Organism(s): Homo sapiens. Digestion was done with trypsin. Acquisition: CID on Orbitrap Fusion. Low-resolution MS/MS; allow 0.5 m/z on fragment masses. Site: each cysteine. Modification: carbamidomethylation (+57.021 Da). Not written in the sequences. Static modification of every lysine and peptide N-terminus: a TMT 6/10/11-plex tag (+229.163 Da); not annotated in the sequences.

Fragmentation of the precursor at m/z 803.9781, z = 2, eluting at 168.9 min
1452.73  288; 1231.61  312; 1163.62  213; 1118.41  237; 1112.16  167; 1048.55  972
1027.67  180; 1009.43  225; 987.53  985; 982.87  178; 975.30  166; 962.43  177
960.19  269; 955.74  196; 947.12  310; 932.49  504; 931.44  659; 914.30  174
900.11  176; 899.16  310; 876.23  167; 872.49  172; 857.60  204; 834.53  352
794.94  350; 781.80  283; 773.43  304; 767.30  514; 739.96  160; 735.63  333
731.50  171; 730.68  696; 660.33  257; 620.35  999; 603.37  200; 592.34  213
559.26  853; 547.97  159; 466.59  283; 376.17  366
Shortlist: {"TIDTIVDMIK": 0.99}
Mass error: -0.0 ppm; Share of listed intensity explained: 48%; Bonds covered: 8 of 9; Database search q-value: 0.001; Organism: Homo sapiens
Fragment annotation:
mz,ion
376.17,y1
620.35,y3
834.53,y5
1048.55,y7
1163.62,y8
559.26,b3
660.33,b4
773.43,b5
872.49,b6
987.53,b7
1118.41,b8
1231.61,b9
603.37,y3-NH3
794.94,precursor-H2O(2+)